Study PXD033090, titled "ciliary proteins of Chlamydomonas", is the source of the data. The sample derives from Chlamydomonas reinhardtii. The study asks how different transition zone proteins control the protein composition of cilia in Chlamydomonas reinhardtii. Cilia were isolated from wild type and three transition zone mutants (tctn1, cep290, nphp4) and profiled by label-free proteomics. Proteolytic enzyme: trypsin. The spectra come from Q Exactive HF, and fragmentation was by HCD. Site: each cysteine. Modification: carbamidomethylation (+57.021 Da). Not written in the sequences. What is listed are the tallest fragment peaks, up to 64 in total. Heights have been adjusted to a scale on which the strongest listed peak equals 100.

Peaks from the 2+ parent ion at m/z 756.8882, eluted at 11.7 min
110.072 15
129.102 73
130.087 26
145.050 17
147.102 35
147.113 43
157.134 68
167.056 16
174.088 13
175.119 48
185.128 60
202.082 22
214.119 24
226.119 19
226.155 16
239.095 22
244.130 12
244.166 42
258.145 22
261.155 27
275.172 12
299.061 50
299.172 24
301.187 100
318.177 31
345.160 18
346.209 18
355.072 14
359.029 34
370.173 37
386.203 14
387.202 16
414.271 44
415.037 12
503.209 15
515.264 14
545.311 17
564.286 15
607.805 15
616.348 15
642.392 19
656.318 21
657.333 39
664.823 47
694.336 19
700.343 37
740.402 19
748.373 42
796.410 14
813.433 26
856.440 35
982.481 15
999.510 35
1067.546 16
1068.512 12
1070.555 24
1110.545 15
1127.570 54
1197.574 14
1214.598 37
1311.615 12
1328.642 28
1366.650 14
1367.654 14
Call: LANSGAWRPNQGNK
Posterior probability: 0.99
Lower-ranked matches: none found
Mods: none
Formula: C64H101N23O20
Theoretical neutral mass: 1511.7593 Da
Error: +1.7 ppm
Matched intensity: 56%
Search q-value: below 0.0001
Species: Chlamydomonas reinhardtii
Neutral mass: 1511.762 Da
Residues the ladder does not order: L1-A2, P9-N10
Ion assignments:
* 129.10 = y(1)-H2O
* 130.09 = y(1)-NH3
* 147.11 = y(1)
* 157.13 = a(2)
* 174.09 = int NS-CO
* 185.13 = b(2)
* 202.08 = int NS
* 244.13 = y(2)-NH3
* 261.16 = y(2)
* 299.17 = b(3)
* 318.18 = y(3)
* 386.20 = b(4)
* 564.29 = y(10)^2
* 607.81 = y(11)^2
* 656.32 = y(12)-NH3^2
* 657.33 = y(6)
* 664.82 = y(12)^2
* 700.34 = b(7)
* 748.37 = p-NH3^2
* 796.41 = y(7)-NH3
* 813.43 = y(7)
* 856.44 = b(8)
* 982.48 = y(8)-NH3
* 999.51 = y(8)
* 1067.55 = b(10)
* 1070.56 = y(9)
* 1110.55 = y(10)-NH3
* 1127.57 = y(10)
* 1197.57 = y(11)-NH3
* 1214.60 = y(11)
* 1311.62 = y(12)-NH3
* 1328.64 = y(12)
* 1366.65 = b(13)
* 1367.65 = b(13) M+1